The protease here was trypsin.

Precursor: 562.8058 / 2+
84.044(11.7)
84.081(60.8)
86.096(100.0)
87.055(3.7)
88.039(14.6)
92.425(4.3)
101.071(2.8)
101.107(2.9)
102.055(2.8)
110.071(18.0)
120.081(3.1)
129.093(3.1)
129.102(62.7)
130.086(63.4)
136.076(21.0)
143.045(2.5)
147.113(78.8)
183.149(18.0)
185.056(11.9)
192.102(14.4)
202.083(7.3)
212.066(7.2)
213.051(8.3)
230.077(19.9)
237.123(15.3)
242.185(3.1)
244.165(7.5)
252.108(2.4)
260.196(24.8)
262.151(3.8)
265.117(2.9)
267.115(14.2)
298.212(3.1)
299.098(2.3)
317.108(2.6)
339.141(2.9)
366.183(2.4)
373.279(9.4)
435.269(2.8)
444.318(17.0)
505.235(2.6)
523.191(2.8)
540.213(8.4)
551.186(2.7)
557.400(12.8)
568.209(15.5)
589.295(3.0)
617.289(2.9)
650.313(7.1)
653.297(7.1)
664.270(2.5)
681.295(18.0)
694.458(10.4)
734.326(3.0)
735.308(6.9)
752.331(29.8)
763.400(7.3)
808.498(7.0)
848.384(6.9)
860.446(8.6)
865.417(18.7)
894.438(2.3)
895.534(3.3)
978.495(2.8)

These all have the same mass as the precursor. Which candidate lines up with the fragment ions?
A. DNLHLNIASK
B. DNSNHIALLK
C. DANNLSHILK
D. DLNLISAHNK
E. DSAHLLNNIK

B
Looking at matched b and y ions, we get 4 for A, 15 for B, 6 for C, 2 for D and 4 for E.

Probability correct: 99%
Interpreted peaks: 84.081 [Imm-K-NH3]; 86.096 [Imm-L/I]; 87.055 [Imm-N]; 88.039 [a1]; 101.107 [Imm-K]; 110.071 [Imm-H]; 129.102 [y1-H2O]; 130.086 [y1-NH3]; 147.113 [y1]; 202.083 [a2]; 212.066 [b2-H2O]; 213.051 [b2-NH3]; 230.077 [b2]; 242.185 [y2-H2O]; 252.108 [internal NH]; 260.196 [y2]; 298.212 [internal IAL]; 299.098 [b3-H2O]; 317.108 [b3]; 339.141 [internal SNH]; 373.279 [y3]; 435.269 [internal HIAL]; 444.318 [y4]; 540.213 [a5]; 551.186 [b5-NH3]; 557.400 [y5]; 568.209 [b5]; 653.297 [a6]; 664.270 [b6-NH3]; 681.295 [b6]; 694.458 [y6]; 734.326 [b7-H2O]; 735.308 [b7-NH3]; 752.331 [b7]; 808.498 [y7]; 848.384 [b8-NH3]; 865.417 [b8]; 895.534 [y8]; 978.495 [b9]